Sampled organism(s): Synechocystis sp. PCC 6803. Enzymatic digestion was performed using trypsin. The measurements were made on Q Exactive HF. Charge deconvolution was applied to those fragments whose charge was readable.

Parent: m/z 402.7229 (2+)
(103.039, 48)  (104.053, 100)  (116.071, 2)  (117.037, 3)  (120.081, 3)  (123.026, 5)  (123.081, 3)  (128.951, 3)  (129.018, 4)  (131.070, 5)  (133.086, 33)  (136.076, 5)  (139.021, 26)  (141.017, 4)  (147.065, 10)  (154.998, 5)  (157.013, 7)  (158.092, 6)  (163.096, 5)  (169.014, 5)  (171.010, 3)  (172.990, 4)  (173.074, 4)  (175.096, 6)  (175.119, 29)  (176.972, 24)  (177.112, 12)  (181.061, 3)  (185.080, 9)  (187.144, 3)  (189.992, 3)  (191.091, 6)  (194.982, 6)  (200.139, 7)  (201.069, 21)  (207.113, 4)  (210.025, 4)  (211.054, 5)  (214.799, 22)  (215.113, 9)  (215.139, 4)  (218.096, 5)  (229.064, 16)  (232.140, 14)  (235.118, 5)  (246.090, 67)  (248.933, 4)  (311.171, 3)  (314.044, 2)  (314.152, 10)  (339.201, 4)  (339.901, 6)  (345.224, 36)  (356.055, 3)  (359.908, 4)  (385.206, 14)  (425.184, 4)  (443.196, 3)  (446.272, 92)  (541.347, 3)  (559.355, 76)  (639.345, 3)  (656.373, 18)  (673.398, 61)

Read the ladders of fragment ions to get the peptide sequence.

The 2+ precursor ion, m/z 402.7229, has neutral mass 803.431 Da.

y series from the C-terminal end, starting value H2O + H+ (19.018):
y1 175.119: +156.101 = R
y2 232.140: +57.021 = G
y3 345.224: +113.084 = L/I
y4 446.272: +101.048 = T
y5 559.355: +113.083 = L/I
y6 673.398: +114.043 = N
Last y ion to whole peptide (MH+): 131.04 = M

Peptide match MNITIGR; calc. mass 803.432 Da. These steps cannot tell L from I.

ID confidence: 0.99
Identified fragments: y1 +R (175.119); y2 +G (232.140); y3 +I (345.224); y4 +T (446.272); y5 +I (559.355); y6 +N (673.398); b2 +MN (246.090); y1-NH3 (158.092); y2-NH3 (215.113); y5-H2O (541.347); y6-NH3 (656.373); b2-NH3 (229.064); b4-NH3 (443.196); a2 (218.096); internal IT-CO (187.144); internal IT (215.139); imm. M (104.053)